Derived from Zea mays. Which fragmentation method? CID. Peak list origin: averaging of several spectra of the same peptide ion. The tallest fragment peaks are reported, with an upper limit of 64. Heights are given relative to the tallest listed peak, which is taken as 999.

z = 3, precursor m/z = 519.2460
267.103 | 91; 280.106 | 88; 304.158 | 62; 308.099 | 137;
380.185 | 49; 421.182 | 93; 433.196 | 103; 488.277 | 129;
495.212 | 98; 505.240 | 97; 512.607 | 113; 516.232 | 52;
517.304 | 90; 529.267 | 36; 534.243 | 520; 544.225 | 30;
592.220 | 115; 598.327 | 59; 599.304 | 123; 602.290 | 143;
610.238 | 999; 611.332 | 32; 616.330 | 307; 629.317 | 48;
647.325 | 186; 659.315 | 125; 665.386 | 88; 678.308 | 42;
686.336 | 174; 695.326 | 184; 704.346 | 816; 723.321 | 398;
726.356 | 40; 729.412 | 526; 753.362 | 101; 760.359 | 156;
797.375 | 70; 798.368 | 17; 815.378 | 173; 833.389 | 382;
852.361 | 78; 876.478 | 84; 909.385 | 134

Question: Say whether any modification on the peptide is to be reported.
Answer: No, there is none to report.

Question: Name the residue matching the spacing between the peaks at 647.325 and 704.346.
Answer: Here the gap is 57.021, a match for glycine (G) with its residue mass of 57.021.

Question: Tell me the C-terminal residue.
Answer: Arginine (R).

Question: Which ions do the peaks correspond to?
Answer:
- 304.158: y2 +ER
- 433.196: y3 +E
- 534.243: y4 +T
- 647.325: y5 +L
- 704.346: y6 +G
- 833.389: y7 +E
- 267.103: b2 +HE
- 380.185: b3 +L
- 495.212: b4 +D
- 610.238: b5 +D
- 723.321: b6 +I
- 852.361: b7 +E
- 909.385: b8 +G
- 516.232: y4-H2O
- 629.317: y5-H2O
- 686.336: y6-H2O
- 815.378: y7-H2O
- 592.220: b5-H2O
- 695.326: a6

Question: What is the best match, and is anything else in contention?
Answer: HELDDIEGLTEER, almost certain